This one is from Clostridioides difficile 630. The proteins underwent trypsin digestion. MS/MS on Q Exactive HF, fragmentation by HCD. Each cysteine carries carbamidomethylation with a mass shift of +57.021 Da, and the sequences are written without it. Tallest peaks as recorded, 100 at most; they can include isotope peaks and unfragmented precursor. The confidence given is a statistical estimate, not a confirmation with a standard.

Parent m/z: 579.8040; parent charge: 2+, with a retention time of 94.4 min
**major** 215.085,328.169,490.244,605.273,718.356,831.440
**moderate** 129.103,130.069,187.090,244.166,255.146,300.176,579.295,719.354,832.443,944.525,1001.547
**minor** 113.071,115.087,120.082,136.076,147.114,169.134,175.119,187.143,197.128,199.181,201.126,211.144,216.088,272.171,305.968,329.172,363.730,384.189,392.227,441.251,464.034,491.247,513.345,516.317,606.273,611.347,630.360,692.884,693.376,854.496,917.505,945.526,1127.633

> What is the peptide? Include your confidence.
(+26.02)-MGLLLDMSPR - fairly confident

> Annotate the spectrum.
215.085,b2
328.169,b3
718.356,y6
831.440,y7
605.273,y5
490.244,y4
300.176,a3
130.069,a1
255.146,y2-NH3
187.090,a2
832.443,y7 M+1
944.525,y8
719.354,y6 M+1
1001.547,y9
441.251,b4
329.172,b3 M+1
272.171,y2
175.119,y1
945.526,y8 M+1
606.273,y5 M+1
491.247,y4 M+1
216.088,b2 M+1